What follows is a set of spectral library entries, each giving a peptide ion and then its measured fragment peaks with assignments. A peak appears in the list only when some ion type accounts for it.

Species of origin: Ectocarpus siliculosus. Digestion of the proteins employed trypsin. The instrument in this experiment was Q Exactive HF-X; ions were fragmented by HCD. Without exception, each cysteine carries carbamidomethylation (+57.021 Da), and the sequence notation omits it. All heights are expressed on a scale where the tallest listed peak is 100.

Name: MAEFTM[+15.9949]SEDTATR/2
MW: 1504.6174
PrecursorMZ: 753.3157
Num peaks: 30
104.053 21 M immonium
120.081 19 F immonium
173.093 11 int TA
175.090 75 a2
175.118 21 y1
201.088 21 int AE
203.085 100 b2
231.114 11 int FT-H2O
249.125 26 int FT
276.166 12 y2
277.119 10 int EF
332.128 94 b3
347.203 13 y3
348.158 10 int AEF
448.254 34 y4
514.225 23 y9++
563.281 33 y5
578.747 15 y10-H2O++
587.755 11 y10++
692.323 27 y6
761.347 11 y7-H2O
779.354 88 y7
862.396 29 y8-CH4SO
926.389 57 y8
963.440 50 y9-CH4SO
1027.438 78 y9
1110.507 35 y10-CH4SO
1174.509 40 y10
1239.558 15 y11-CH4SO
1303.552 16 y11
Probability: 99%

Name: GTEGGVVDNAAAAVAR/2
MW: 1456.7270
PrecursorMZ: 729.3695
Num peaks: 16
131.082 13 a2
141.066 19 b2-H2O
159.076 25 b2
175.119 24 y1
246.156 21 y2
270.110 15 b3-H2O
483.220 29 b6-H2O
487.297 13 y5
558.334 21 y6
629.375 14 y7
743.418 33 y8
858.443 73 y9
957.511 100 y10
1056.577 16 y11
1113.602 15 y12
1170.617 18 y13
Probability: 99%